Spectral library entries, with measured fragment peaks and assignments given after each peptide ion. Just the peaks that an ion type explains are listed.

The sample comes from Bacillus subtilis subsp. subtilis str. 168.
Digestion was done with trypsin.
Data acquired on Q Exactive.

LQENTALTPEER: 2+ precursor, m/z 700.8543
175.119 : 560 "y1+" / 214.155 : 112 "a2+" / 225.124 : 466 "b2-NH3+" / 242.149 : 823 "b2+" / 258.109 : 130 "internal QE" / 304.160 : 309 "y2+" /
513.232 : 119 "y4-NH3+" / 530.259 : 670 "y4+" / 631.300 : 588 "y5+" / 744.384 : 443 "y6+" / 815.424 : 308 "y7+" / 916.466 : 261 "y8+" /
1030.510 : 246 "y9+" / 1159.555 : 1000 "y10+"
Assignment confidence: high, 99%

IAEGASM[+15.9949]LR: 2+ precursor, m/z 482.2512
102.055 : 127 "immonium E" / 131.082 : 16 "internal AS-CO" / 157.134 : 1000 "a2+" / 158.092 : 18 "y1-NH3+" / 159.077 : 23 "internal AS" / 173.092 : 151 "internal AE-CO" /
175.119 : 212 "y1+" / 185.129 : 773 "b2+" / 187.072 : 21 "internal EG" / 201.087 : 141 "internal AE" / 258.109 : 40 "internal AEG" / 288.203 : 110 "y2+" /
314.170 : 36 "b3+" / 371.239 : 19 "y3-CH4SO+" / 435.238 : 38 "y3+" / 458.271 : 70 "y4-CH4SO+" / 522.270 : 142 "y4+" / 529.311 : 61 "y5-CH4SO+" /
586.330 : 389 "y6-CH4SO+" / 593.306 : 44 "y5+" / 650.330 : 434 "y6+" / 715.372 : 509 "y7-CH4SO+" / 779.371 : 364 "y7+" / 786.409 : 401 "y8-CH4SO+" /
850.407 : 360 "y8+"
Assignment confidence: high, 99%

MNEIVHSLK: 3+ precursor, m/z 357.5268
102.055 : 135 "immonium E" / 104.053 : 1000 "immonium M" / 110.071 : 623 "immonium H" / 129.102 : 806 "y1-H2O+" / 130.086 : 329 "y1-NH3+" / 147.113 : 694 "y1+" /
260.198 : 93 "y2+" / 324.165 : 96 "internal VHS" / 347.229 : 212 "y3+" / 484.287 : 263 "y4+" / 583.351 : 207 "y5+" / 696.435 : 105 "y6+"
Assignment confidence: high, 99%

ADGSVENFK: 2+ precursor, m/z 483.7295
102.055 : 138 "immonium E" / 120.081 : 271 "immonium F" / 129.102 : 1000 "y1-H2O+" / 130.086 : 152 "y1-NH3+" / 147.113 : 458 "y1+" / 159.077 : 983 "a2+" /
169.059 : 122 "b2-H2O+" / 187.072 : 710 "b2+" / 244.092 : 127 "b3+" / 294.180 : 206 "y2+" / 313.115 : 134 "b4-H2O+" / 408.225 : 343 "y3+" /
519.252 : 167 "y4-H2O+" / 537.263 : 231 "y4+" / 636.333 : 349 "y5+" / 780.382 : 435 "y7+"
Assignment confidence: high, 99%

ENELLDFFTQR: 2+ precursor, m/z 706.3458
102.055 : 468 "a1+" / 120.081 : 242 "immonium F" / 175.119 : 209 "y1+" / 226.082 : 526 "b2-H2O+" / 355.125 : 520 "b3-H2O+" / 373.136 : 257 "b3+" /
696.314 : 167 "b6-H2O+" / 698.358 : 483 "y5+" / 813.385 : 1000 "y6+" / 926.475 : 549 "y7+" / 1039.555 : 186 "y8+"
Assignment confidence: high, 99%

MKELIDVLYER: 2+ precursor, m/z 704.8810
104.053 : 274 "immonium M" / 136.076 : 264 "immonium Y" / 158.092 : 207 "y1-NH3+" / 175.119 : 582 "y1+" / 260.142 : 638 "b2+" / 342.201 : 116 "internal LID" /
389.183 : 429 "b3+" / 502.266 : 214 "b4+" / 580.305 : 102 "y4+" / 679.376 : 265 "y5+" / 794.399 : 500 "y6+" / 907.487 : 547 "y7+" /
1020.557 : 439 "y8+" / 1149.616 : 1000 "y9+"
Assignment confidence: high, 99%